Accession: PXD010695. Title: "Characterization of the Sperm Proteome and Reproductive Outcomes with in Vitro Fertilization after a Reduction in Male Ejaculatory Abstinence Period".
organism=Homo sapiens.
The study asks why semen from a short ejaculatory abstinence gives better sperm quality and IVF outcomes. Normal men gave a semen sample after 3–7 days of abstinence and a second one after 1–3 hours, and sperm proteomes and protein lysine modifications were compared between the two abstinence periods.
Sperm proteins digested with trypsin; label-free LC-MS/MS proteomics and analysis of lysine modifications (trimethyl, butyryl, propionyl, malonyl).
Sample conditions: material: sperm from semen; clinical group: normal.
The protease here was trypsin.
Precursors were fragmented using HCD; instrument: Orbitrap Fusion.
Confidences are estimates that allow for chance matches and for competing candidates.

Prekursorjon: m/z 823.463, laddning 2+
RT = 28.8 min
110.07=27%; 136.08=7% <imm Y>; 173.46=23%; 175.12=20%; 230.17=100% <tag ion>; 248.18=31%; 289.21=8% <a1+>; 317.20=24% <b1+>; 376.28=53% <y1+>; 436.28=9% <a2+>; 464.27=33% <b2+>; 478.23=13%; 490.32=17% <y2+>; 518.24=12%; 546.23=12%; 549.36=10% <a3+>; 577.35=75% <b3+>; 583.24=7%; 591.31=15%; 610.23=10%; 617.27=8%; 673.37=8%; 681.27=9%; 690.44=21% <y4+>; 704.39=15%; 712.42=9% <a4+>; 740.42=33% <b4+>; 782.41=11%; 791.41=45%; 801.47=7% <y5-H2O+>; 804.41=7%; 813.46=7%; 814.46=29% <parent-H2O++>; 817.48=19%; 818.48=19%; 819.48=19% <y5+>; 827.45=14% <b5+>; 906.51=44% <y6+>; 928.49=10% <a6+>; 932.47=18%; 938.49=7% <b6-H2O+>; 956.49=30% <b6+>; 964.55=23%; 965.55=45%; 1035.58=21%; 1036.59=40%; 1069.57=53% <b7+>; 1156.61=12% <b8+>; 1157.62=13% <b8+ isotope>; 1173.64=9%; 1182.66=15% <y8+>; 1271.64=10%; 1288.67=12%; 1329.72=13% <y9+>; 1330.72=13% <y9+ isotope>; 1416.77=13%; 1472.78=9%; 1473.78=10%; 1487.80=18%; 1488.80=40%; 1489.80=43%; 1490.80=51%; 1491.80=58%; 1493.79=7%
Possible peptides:
#1 [+229.1629]-SFLYSELSNK[+229.1629] [0.99]
Intensity explained: 48%; From protein: A-kinase anchor protein 4 (AKAP4, Q5JQC9); Position in protein: 300-309; Species: Homo sapiens; Measured neutral mass: 1644.911 Da; Order not fixed by the main ion series: none